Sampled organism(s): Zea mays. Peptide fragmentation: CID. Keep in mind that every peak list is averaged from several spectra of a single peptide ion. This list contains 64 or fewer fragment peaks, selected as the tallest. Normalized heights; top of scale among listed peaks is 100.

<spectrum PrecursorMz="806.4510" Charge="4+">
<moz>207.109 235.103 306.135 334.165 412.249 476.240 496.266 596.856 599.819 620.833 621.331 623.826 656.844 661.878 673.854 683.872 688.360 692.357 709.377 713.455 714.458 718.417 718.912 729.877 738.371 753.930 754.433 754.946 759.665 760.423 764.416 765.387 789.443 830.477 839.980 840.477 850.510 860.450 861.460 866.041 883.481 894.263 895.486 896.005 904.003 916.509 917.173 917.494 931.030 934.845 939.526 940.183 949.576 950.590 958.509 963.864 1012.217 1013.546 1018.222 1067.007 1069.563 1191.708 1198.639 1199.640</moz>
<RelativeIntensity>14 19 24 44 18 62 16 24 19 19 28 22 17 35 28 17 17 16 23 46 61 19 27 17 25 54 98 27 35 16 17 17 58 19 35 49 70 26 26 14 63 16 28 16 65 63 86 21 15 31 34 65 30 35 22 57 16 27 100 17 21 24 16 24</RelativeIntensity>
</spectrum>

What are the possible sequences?
AVYAAVERPLQFAQTAAIMEIVHGLVGLVR [0.99]

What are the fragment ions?
- y7, 713.455
- y8, 850.510
- y9, 949.576
- y11, 1191.708
- y12++, 661.878
- y13++, 718.417
- y14++, 753.930
- y15++, 789.443
- y16++, 839.980
- y17++, 904.003
- y18++, 939.526
- y23+++, 840.477
- y24+++, 883.481
- y25+++, 916.509
- y26+++, 940.183
- y27+++, 963.864
- y28+++, 1018.222
- b3, 334.165
- b5, 476.240
- b8, 860.450
- b11, 1198.639
- b11++, 599.819
- y17-NH3++, 895.486
- y18-NH3++, 931.030
- internal YA-CO, 207.109
- internal YA, 235.103
- internal YAA, 306.135
- y13++ isotope, 718.912
- y14++ isotope, 754.433
- y14++ 2nd isotope, 754.946
- b8 isotope, 861.460
- y9 isotope, 950.590

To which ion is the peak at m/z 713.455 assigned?
m/z 713.455 is assigned as y7, that is, the last 7 residues (GLVGLVR), charge 1+.

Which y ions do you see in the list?
y7, y8, y9, y11, y12, y13, y14, y15, y16, y17, y18, y23, y24, y25, y26, y27 and y28.

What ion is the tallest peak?
The peak at m/z 1018.222 belongs to y28+++, i.e. the last 28 residues (YAAVERPLQFAQTAAIMEIVHGLVGLVR), charge 3+.

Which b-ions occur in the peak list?
b3, b5, b8 and b11.